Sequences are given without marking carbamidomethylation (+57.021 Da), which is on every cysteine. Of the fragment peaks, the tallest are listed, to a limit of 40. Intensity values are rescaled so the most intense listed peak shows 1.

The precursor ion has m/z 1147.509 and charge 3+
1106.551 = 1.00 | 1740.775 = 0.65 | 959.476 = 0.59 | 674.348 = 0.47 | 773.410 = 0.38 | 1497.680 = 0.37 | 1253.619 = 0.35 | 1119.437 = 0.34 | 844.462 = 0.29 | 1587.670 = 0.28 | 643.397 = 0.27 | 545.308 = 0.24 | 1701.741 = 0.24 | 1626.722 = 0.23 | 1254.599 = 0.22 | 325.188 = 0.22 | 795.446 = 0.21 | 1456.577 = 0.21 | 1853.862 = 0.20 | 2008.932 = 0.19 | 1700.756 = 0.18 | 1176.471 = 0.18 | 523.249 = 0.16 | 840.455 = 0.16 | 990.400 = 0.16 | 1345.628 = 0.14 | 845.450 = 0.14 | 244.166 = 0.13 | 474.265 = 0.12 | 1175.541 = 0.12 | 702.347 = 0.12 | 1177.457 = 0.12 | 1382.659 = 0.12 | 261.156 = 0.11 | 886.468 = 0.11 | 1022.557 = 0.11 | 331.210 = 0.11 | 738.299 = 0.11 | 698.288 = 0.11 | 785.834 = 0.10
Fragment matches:
m/z 474.265: y4
m/z 545.308: y5 +A
m/z 674.348: y6 +E
m/z 773.410: y7 +V
m/z 844.462: y8 +A
m/z 959.476: y9 +D
m/z 1106.551: y10 +F
m/z 1253.619: y11 +F
m/z 1382.659: y12 +E
m/z 1497.680: y13 +D
m/z 1626.722: y14 +E
m/z 1740.775: y15 +N
m/z 1853.862: y16 +I
m/z 698.288: b7
m/z 990.400: b9 +YE
m/z 1119.437: b10 +E
m/z 1176.471: b11 +G
m/z 1587.670: b15
m/z 1700.756: b16 +I
m/z 1456.577: b14-H2O
m/z 785.834: b15-NH3++
Leading candidate: SHFGGPDYEEGPNSLINEDEFFDAVEAALDR (99%)
Modified residues: none
Formula: C151H214N38O55
Calculated monoisotopic mass: 3439.5117 Da
Backbone bonds with an ion: 17 of 30
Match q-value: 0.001
Species: Danio rerio
Measured neutral mass: 3439.505 Da
Residues whose order the peaks leave open: S1-D7, Y8-E9, P12-L15, A28-R31

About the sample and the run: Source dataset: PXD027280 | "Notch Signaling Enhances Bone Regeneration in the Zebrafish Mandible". Sample source (organism): Danio rerio. Sample details: material: regenerating mandible tissue. The protein sample was treated with trypsin for digestion. Data were collected on Q Exactive HF. Fragment peaks have been charge-reduced to 1+ wherever their charge could be determined.